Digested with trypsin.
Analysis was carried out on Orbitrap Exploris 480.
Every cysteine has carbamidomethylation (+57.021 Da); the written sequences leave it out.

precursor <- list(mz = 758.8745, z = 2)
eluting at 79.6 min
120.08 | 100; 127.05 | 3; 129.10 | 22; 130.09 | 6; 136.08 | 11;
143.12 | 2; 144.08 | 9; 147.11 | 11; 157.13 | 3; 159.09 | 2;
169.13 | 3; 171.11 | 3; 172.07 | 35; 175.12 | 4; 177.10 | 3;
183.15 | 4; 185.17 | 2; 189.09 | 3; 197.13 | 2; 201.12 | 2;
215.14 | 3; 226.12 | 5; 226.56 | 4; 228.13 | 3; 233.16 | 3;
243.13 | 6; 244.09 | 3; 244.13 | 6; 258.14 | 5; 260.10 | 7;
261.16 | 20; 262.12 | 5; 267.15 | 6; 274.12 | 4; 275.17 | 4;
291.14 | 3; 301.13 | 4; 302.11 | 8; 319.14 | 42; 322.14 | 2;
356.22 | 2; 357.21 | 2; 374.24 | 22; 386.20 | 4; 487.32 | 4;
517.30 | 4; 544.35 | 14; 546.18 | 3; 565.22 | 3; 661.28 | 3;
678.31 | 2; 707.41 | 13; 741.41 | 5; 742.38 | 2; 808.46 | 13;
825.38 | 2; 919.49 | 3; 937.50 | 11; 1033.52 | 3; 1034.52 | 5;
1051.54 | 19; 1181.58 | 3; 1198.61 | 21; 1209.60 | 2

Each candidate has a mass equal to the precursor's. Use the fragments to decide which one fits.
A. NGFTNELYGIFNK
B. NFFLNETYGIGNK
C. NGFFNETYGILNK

C fits best.

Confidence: almost certain, 99%
Fragment assignments: 147.11 = y1; 261.16 = y2; 374.24 = y3; 487.32 = y4; 544.35 = y5; 707.41 = y6; 937.50 = y8; 1051.54 = y9; 1198.61 = y10; 172.07 = b2; 319.14 = b3; 129.10 = y1-H2O; 130.09 = y1-NH3; 244.13 = y2-NH3; 357.21 = y3-NH3; 919.49 = y8-H2O; 1033.52 = y9-H2O; 1034.52 = y9-NH3; 1181.58 = y10-NH3; 301.13 = b3-H2O; 302.11 = b3-NH3; 144.08 = a2; 291.14 = a3; 143.12 = internal-GI-CO; 171.11 = internal-GI; 228.13 = internal-LN; 244.09 = internal-NE; 262.12 = internal-FN; 322.14 = internal-TYG; 120.08 = imm F; 136.08 = imm Y